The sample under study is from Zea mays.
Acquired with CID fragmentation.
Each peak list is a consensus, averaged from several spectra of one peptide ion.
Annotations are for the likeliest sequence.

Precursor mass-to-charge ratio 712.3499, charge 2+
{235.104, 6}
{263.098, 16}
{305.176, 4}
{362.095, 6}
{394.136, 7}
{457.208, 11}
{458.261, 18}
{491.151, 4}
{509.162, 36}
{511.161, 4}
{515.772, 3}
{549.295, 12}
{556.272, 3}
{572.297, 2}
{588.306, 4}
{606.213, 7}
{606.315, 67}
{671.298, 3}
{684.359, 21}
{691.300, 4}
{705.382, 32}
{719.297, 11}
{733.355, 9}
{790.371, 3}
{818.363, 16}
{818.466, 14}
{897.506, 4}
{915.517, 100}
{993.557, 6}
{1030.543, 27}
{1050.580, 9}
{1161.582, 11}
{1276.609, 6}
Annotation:
- 305.176: y3
- 549.295: y5
- 606.315: y6
- 705.382: y7
- 818.466: y8
- 915.517: y9
- 458.261: y9++
- 1030.543: y10
- 515.772: y10++
- 1161.582: y11
- 1276.609: y12
- 263.098: b2
- 394.136: b3
- 509.162: b4
- 606.213: b5
- 719.297: b6
- 818.363: b7
- 588.306: y6-H2O
- 897.506: y9-H2O
- 491.151: b4-H2O
- 235.104: a2
- 691.300: a6
- 790.371: a7
- 362.095: DMD internal
- 457.208: MDPL internal
Plausible peptides:
- FDMDPLVGPFGTK 0.99